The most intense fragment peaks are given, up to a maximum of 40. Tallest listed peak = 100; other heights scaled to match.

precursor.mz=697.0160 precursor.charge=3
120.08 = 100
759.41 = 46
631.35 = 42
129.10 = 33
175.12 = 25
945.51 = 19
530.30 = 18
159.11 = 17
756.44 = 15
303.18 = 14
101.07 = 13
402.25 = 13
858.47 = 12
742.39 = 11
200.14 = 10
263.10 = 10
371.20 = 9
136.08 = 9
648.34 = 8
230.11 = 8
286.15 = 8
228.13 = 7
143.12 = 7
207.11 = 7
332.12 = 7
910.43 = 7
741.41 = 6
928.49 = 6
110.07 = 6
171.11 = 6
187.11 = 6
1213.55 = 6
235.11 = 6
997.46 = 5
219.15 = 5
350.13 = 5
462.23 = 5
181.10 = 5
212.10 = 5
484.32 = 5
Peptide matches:
  AKFDSVFDSFSVQTQVQR 99%
Mods: none; Theoretical neutral mass: 2088.0276 Da; Precursor error: -0.7 ppm; From protein: Thiol:disulfide interchange protein DsbA (dsbA, Q7WDP8); Organism: Bordetella bronchiseptica; Order taken from the database: A1-K2, F3-D4, S5-V6, F7-D8
Ions assigned: imm. Q at 101.07 | imm. F at 120.08 | internal SV-CO at 159.11 | y1 at 175.12 | internal SV at 187.11 | b2 at 200.14 | internal SF-CO at 207.11 | internal QT-H2O at 212.10 | internal VQ at 228.13 | internal QT at 230.11 | internal SF at 235.11 | internal FD at 263.10 | y2-NH3 at 286.15 | y2 at 303.18 | internal FDS-H2O at 332.12 | internal FDS at 350.13 | y6-H2O²⁺ at 371.20 | y3 at 402.25 | b4 at 462.23 | y4 at 530.30 | y5 at 631.35 | b6 at 648.34 | y6-H2O at 741.41 | y6-NH3 at 742.39 | y6 at 759.41 | y7 at 858.47 | b8 at 910.43 | y8-NH3 at 928.49 | y8 at 945.51 | b9 at 997.46 | b11-H2O at 1213.55

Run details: Sample source (organism): Bordetella bronchiseptica. The protein sample was treated with trypsin for digestion. The instrument used was Q Exactive.